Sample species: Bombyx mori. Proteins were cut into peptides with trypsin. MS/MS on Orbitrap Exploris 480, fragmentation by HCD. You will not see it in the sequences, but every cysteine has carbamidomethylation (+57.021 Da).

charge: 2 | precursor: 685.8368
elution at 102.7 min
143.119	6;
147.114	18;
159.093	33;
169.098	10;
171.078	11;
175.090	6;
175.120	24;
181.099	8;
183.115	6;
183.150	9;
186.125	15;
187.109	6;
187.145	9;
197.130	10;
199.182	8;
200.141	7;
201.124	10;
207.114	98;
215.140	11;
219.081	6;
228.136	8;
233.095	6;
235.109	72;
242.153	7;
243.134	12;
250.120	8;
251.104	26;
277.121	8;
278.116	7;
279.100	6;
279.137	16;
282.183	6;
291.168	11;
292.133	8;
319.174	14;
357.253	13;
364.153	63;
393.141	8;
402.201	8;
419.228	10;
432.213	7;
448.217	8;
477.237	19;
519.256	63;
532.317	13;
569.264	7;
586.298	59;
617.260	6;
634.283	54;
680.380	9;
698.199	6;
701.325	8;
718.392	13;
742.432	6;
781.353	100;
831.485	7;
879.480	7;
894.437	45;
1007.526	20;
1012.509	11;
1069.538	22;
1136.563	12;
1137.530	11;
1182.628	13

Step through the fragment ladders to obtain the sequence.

The precursor at m/z 685.8368 with charge 2+ has a neutral mass of 1369.659 Da.

y fragments, read from the C-terminus, starting with one water and one proton (19.018):
y1 175.120: +156.102 = R
y3 319.174: +144.054 = a gap that may be G + S (this step gives no order)
y4 448.217: +129.043 = E
y5 519.256: +71.039 = A
y6 634.283: +115.027 = D
y7 781.353: +147.070 = F
y8 894.437: +113.084 = L/I
y9 1007.526: +113.089 = L/I
y10 1136.563: +129.037 = E
MH+ exceeds the last y ion by 234.10, corresponding to a gap that may be A + Y, or F + S, or H + P (this step gives no order)

b series, read from the N-terminus, starting from a proton (1.007):
b2 235.109: +234.102 = a gap that may be A + Y, or F + S, or H + P (this step gives no order)
b3 364.153: +129.044 = E
b4 477.237: +113.084 = L/I

What the steps support is [gap 234.102]ELLFDAE[gap 144.054]R; they leave the rest open. Each L may be isoleucine.

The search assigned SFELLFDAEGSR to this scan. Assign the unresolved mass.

234.102 Da is SF, whose residues add up to 234.100.
144.054 Da is GS, whose residues add up to 144.053.
Calculated mass 1369.651 Da; observed 1369.659 Da.

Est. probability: 0.99
Fragment annotation: [(175.120, "y(1)"), (207.114, "a(2)"), (215.140, "internal EL-28"), (235.109, "b(2)"), (243.134, "internal EL"), (277.121, "internal FE"), (319.174, "y(3)"), (364.153, "b(3)"), (448.217, "y(4)"), (477.237, "b(4)"), (519.256, "y(5)"), (617.260, "y(6)-17"), (634.283, "y(6)"), (781.353, "y(7)"), (894.437, "y(8)"), (1007.526, "y(9)"), (1136.563, "y(10)")]